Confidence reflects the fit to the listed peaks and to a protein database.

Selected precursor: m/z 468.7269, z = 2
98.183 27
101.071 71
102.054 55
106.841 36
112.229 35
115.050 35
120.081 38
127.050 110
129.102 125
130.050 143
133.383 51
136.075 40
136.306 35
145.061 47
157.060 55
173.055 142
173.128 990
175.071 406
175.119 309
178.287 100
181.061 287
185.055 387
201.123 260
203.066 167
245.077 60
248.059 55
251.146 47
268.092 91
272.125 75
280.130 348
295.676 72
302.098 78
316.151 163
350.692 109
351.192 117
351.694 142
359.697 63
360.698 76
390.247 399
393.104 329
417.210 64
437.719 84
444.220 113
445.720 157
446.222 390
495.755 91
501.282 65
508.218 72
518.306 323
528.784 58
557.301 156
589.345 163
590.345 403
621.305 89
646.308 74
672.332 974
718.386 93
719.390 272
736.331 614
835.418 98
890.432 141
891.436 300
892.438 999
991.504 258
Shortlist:
  TVDIEGM[Oxidation]R: probable
PTMs: oxidation on M7
Formula: C37H65N11O15S
Error: +1.1 ppm
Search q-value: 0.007
Order not fixed by the main ion series: T1-V2, E5-M7
Interpreted peaks: 173.128 [a2]; 672.332 [y6-CH4SO]; 736.331 [y6]; 175.119 [y1]; 201.123 [b2]; 316.151 [b3]; 557.301 [y5-CH4SO]; 444.220 [y4-CH4SO]; 621.305 [y5]; 508.218 [y4]; 102.054 [imm. E]

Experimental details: Source organism: Drosophila melanogaster. The protease here was trypsin. The instrument in this experiment was Orbitrap Fusion Lumos. Multiply charged fragments may be listed at their singly charged m/z, since the data were charge-deconvoluted.